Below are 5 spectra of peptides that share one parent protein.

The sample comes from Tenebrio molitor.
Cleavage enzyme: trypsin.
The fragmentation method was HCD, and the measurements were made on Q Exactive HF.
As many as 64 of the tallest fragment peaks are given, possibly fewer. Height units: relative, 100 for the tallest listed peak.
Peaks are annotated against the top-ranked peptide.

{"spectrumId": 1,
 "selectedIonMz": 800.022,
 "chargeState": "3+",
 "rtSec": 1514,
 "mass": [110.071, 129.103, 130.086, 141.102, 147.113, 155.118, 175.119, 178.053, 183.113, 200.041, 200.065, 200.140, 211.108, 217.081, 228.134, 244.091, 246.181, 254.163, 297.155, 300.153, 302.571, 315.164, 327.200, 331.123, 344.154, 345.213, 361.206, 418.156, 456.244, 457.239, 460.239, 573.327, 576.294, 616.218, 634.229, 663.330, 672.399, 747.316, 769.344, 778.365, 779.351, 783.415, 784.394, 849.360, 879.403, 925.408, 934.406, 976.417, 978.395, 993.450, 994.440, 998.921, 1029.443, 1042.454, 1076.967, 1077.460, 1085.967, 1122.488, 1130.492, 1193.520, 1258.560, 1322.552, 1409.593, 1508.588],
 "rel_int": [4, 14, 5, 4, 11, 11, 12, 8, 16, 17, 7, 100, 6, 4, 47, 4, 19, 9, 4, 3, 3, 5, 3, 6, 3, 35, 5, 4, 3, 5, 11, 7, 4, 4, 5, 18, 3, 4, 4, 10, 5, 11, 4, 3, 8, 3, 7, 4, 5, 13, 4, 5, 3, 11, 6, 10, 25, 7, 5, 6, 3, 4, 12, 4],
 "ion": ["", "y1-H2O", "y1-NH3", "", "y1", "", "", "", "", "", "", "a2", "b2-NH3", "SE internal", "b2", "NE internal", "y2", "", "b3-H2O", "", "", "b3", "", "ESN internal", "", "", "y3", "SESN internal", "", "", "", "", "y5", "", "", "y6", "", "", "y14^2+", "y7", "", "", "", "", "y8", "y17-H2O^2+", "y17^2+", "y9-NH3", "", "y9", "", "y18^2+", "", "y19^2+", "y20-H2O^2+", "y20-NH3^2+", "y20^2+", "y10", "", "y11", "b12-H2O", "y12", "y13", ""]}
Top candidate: NLSSESNEKSEAENTDSSQDVK (confident, 99%)

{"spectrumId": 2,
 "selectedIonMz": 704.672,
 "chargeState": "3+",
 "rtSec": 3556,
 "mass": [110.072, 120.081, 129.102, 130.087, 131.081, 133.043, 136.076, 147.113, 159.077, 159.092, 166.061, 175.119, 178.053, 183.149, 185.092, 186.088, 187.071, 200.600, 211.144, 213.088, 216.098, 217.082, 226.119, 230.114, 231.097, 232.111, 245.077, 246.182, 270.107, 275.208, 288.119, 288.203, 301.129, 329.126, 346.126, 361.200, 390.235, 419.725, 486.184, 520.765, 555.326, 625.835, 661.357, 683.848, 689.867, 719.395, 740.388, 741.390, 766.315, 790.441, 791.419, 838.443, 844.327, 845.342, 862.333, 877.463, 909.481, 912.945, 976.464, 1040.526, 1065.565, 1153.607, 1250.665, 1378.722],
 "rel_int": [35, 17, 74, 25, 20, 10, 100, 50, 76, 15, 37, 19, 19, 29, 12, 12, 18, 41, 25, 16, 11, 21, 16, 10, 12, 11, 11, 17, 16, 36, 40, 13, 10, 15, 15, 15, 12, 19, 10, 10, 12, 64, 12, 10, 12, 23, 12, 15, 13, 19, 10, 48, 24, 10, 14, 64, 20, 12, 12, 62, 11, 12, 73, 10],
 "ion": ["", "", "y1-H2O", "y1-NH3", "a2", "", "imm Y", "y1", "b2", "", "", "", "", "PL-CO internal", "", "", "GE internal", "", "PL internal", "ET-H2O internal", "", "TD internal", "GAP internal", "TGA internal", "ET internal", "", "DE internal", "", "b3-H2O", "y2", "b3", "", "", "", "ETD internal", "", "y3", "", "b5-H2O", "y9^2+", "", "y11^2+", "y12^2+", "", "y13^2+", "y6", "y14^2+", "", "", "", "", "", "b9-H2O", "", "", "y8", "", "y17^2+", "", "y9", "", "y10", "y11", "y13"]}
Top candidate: TGETDETGAPLYSASEIDKK (confident, 99%)

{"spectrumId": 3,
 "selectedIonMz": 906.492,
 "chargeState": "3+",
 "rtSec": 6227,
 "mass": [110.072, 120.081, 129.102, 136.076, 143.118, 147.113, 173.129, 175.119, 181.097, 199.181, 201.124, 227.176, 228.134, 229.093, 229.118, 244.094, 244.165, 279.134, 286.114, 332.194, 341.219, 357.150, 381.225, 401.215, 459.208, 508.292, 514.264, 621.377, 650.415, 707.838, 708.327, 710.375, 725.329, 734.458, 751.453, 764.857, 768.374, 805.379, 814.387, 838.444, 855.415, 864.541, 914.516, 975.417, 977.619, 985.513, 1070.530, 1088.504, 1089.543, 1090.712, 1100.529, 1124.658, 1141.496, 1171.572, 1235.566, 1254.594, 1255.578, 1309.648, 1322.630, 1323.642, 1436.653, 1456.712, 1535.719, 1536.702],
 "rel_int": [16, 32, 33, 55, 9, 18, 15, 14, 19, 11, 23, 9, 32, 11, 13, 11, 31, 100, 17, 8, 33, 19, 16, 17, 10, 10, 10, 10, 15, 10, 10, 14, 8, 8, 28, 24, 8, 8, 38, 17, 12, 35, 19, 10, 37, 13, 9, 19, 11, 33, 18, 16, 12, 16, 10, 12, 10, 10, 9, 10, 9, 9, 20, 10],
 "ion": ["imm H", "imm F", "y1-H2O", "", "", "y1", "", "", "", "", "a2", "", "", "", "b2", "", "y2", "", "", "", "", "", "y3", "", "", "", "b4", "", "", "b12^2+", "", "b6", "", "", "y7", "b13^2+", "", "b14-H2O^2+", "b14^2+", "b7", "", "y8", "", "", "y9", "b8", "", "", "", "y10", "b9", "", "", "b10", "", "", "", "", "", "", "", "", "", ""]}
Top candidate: VEERPVQFDAQDNVIILTGVIHPK (confident, 99%)

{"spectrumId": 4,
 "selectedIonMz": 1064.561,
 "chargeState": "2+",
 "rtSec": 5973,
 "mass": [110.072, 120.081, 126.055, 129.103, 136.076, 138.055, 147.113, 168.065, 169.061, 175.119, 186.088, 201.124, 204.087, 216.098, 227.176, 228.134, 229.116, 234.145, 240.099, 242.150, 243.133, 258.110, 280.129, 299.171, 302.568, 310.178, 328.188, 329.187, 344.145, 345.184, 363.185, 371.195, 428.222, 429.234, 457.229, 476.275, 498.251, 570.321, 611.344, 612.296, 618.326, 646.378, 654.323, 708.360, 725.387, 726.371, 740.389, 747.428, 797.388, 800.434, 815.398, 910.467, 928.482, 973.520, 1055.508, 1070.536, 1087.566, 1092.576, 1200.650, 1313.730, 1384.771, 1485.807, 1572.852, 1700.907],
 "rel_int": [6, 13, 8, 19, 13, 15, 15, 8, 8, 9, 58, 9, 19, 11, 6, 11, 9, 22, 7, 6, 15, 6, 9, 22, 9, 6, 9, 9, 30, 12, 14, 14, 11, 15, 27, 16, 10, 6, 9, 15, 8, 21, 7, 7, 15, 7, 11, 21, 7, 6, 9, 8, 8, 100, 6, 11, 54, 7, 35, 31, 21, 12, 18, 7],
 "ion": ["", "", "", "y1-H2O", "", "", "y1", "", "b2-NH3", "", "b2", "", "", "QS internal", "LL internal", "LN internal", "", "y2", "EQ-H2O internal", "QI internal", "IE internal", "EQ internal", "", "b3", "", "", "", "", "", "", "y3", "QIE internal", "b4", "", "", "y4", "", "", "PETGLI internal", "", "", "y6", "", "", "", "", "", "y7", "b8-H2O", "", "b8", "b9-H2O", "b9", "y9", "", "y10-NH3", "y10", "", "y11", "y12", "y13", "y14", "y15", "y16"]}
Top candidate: GQIEQSTALLNPETGLIESK (confident, 99%)

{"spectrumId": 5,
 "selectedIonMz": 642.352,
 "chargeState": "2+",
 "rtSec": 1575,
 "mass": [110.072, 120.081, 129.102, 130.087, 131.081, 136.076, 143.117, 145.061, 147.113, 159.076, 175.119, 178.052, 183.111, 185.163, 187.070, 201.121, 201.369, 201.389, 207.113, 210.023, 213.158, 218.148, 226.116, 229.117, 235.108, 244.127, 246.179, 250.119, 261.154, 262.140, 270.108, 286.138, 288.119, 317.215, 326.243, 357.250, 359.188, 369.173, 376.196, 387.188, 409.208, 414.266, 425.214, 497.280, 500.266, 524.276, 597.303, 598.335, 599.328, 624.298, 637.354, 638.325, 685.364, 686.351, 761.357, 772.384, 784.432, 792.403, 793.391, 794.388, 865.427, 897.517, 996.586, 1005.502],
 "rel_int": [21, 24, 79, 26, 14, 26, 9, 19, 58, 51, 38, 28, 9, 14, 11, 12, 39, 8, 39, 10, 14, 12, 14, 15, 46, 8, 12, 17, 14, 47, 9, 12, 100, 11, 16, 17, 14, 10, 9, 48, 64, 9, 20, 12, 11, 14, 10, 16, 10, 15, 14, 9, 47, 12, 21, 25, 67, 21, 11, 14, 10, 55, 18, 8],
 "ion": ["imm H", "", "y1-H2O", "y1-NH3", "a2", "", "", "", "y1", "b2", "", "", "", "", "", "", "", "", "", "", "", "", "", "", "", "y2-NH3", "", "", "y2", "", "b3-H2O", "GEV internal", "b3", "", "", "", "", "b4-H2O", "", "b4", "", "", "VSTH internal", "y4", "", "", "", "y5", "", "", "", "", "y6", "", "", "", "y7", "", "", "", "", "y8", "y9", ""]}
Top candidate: TGEVIVSTHVNK (confident, 99%)

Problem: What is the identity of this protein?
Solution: Moesin/ezrin/radixin homolog 1 (GEV33_008956, A0A8J6LA58).